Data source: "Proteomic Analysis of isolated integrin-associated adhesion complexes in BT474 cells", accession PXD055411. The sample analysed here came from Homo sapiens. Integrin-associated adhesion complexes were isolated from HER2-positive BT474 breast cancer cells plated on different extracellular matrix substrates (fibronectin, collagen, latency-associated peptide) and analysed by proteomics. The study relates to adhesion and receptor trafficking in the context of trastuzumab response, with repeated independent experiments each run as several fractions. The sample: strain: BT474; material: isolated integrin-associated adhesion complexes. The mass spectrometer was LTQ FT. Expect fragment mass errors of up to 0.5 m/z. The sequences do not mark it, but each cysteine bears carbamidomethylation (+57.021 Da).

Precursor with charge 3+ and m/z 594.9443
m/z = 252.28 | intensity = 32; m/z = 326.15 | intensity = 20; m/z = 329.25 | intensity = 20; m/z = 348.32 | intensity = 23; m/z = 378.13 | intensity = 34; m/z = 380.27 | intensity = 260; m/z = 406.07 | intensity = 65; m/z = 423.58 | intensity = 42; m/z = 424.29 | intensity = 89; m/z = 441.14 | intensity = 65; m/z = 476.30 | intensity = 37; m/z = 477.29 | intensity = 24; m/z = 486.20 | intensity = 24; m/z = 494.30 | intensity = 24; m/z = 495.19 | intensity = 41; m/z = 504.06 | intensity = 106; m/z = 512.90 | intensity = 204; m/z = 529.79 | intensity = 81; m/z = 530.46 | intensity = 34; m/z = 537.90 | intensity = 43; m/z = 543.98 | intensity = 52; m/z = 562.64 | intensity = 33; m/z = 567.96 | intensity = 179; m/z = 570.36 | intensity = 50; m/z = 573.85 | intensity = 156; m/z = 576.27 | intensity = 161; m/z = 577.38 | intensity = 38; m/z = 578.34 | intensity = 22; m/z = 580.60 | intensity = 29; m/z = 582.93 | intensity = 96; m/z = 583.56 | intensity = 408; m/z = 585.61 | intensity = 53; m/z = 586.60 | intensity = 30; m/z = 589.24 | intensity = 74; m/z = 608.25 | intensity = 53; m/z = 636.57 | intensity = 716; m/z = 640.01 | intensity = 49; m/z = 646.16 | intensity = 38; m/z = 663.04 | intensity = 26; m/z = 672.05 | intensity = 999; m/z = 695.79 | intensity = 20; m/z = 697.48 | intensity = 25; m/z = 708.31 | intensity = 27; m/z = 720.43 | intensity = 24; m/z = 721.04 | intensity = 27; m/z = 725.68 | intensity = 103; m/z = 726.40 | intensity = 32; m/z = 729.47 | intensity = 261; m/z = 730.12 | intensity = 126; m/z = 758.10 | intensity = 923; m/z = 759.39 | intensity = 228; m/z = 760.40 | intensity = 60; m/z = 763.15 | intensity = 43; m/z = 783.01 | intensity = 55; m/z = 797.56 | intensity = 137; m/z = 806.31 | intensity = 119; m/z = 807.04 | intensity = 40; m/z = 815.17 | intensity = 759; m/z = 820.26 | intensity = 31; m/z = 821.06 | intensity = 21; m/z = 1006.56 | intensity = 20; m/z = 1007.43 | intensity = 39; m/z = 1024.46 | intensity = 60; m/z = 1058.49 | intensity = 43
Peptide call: GPNGDAGRP[Oxidation]GEP[Oxidation]GLM[Oxidation]GPR
Reliability: 98%
Mods: oxidation on P9, oxidation on P12 and oxidation on M15; Elemental formula: C71H115N25O27S; Intensity explained: 66%; Cleavages seen: 10 of 17; Order not fixed by the main ion series: G7-R8, P9-E11, P12-L14, G16-R18
Labelled peaks: 672.05 [y13^2] | 758.10 [y15^2] | 815.17 [y16^2] | 636.57 [y12^2] | 729.47 [y14^2] | 380.27 [y7^2] | 759.39 [y7] | 512.90 [b11^2] | 576.27 [y17^3] | 504.06 [b11-H2O^2 or b11-NH3^2] | 529.79 [y10^2] | 441.14 [b5] | 760.40 [y7+i] | 1024.46 [b11] | 1058.49 [y10] | 495.19 [b6-NH3] | 1007.43 [b11-NH3] | 476.30 [y4] | 708.31 [b8-NH3] | 494.30 [b6-H2O] | 326.15 [b4] | 329.25 [y3]